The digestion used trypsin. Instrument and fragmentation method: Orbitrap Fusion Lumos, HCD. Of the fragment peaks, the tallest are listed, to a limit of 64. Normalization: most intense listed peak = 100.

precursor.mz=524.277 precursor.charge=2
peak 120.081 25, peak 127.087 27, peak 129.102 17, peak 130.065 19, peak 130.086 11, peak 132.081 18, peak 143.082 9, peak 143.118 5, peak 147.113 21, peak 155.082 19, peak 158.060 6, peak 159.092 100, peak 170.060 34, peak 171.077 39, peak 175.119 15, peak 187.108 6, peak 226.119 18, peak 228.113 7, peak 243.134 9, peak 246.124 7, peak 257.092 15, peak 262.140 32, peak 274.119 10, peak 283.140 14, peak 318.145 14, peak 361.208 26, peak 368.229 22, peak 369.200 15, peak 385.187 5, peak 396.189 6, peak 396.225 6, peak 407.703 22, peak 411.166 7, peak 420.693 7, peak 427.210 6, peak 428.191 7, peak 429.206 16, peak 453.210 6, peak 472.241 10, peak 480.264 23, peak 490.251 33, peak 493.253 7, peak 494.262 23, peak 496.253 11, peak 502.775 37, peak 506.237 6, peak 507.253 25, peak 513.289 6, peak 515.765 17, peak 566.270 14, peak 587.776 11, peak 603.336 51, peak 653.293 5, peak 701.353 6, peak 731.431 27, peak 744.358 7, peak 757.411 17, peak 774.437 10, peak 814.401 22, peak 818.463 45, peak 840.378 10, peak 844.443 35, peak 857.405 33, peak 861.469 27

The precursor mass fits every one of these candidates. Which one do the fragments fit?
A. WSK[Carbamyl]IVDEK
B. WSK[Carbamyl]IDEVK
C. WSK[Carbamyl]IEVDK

WSK[Carbamyl]IEVDK (C). Matches among the b and y ions: 6 for A, 6 for B and 8 for C.

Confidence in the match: 90%
Explained peaks: 147.113: y1 | 262.140: y2 | 361.208: y3 | 490.251: y4 | 603.336: y5 | 774.437: y6 | 861.469: y7 | 274.119: b2 | 129.102: y1-H2O | 130.086: y1-NH3 | 472.241: y4-H2O | 757.411: y6-NH3 | 844.443: y7-NH3 | 427.210: b3-H2O | 428.191: b3-NH3 | 246.124: a2 | 515.765: prec-NH3²⁺ | 159.092: immonium W